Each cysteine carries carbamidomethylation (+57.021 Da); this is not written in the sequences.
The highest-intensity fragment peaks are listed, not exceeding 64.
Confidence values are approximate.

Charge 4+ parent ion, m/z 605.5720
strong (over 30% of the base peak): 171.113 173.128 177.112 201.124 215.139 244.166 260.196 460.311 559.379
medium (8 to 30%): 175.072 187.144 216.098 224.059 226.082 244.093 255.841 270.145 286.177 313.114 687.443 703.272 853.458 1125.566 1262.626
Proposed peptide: GISSSSIATLLQHCNYQVSILK (0.90)
PTMs: only the fixed ones; Calculated monoisotopic mass: 2418.2577 Da; Mass error: +0.5 ppm; Explained intensity: 36%; Protein's organism: Helicobacter pylori; Observed mass: 2418.259 Da
Peak identities: 171.113: b2, 187.144: y3++, 260.196: y2, 286.177: int IAT, 460.311: y4, 559.379: y5, 687.443: y6

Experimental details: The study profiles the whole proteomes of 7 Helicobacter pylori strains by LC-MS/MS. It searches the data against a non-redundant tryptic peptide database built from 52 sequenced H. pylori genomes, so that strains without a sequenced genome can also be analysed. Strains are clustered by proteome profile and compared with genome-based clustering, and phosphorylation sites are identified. Recorded for this sample: organism: Helicobacter pylori. The protein sample was treated with trypsin for digestion.